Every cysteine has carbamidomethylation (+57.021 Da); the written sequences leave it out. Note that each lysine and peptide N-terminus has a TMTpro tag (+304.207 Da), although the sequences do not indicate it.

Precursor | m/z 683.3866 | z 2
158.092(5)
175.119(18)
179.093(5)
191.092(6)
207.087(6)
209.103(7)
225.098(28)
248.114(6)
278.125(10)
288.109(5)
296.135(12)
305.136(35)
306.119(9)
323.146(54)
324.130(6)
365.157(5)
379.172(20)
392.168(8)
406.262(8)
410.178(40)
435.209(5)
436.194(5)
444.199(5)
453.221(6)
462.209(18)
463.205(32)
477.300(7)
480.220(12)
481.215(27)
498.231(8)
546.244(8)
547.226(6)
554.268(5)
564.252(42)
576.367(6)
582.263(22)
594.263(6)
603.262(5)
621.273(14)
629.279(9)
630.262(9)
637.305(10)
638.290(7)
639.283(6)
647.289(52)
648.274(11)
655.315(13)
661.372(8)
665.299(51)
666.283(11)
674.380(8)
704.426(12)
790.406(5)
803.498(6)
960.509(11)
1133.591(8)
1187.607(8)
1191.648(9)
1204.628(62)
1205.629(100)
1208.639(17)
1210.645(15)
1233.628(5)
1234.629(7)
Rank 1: TAVQVTSAER - 70% or anything else - 30%
Neutral mass: 1364.759 Da
Explained peaks: y1 = 175.119; y7 = 790.406; y9 = 960.509; b1 = 406.262; b2 = 477.300; b3 = 576.367; b4 = 704.426; b5 = 803.498; b9 = 1191.648; y1-NH3 = 158.092; precursor-H2O^2 = 674.380

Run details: The sample was prepared from Mus musculus. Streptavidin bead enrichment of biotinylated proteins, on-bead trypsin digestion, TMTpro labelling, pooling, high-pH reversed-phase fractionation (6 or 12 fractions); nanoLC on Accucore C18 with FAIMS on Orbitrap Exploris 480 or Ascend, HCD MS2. Experimental condition: extract: streptavidin-enriched biotinylated proteins; fraction: fraction 4. Enzymatic digestion was performed using trypsin. Spectra were acquired by HCD fragmentation.